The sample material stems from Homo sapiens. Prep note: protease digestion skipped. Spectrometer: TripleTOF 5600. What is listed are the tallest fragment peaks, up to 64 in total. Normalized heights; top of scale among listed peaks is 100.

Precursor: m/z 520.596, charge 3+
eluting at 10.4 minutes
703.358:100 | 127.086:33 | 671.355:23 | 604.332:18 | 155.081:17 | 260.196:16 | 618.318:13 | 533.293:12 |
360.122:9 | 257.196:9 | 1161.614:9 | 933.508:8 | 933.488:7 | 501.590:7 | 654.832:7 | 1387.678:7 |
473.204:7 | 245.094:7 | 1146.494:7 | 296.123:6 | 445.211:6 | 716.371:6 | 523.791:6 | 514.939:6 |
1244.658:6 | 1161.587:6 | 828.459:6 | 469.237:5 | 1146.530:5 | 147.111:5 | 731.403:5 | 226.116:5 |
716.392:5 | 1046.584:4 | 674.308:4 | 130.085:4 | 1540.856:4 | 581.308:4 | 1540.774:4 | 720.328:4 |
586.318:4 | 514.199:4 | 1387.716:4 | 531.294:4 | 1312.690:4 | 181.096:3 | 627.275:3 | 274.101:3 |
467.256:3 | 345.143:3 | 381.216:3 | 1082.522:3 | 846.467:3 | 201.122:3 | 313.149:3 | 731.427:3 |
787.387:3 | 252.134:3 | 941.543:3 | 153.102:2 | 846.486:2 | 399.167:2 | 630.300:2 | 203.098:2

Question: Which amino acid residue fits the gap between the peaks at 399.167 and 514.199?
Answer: Here the gap is 115.032, a match for aspartate (D) with its residue mass of 115.027.

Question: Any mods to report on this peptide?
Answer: Reportable modification: yes; oxidation on M4.

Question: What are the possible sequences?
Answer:
1. GPPM[+15.9949]DISNKASGEIK (99%)

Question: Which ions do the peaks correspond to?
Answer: 703.358 y(13)++; 127.086 a(2); 671.355 y(13)-CH4SO++; 604.332 y(6); 155.081 b(2); 260.196 y(2); 533.293 y(5); 360.122 int PM[+15.9949]D; 1161.614 y(11); 933.508 y(9); 501.590 y(14)+++; 654.832 y(12)++; 1387.678 y(13)-H2O; 473.204 int PM[+15.9949]DI; 245.094 int PM[+15.9949]; 523.791 y(10)++; 1244.658 y(12)-CH4SO; 828.459 y(8)-H2O; 469.237 y(13)+++; 147.111 y(1); 1046.584 y(10); 130.085 y(1)-NH3; 581.308 y(11)++; 586.318 y(6)-H2O; 514.199 b(5); 627.275 b(6); 274.101 int SGE; 467.256 y(9)++; 345.143 int ASGE; 846.467 y(8); 201.122 int IS; 252.134 b(3); 399.167 b(4)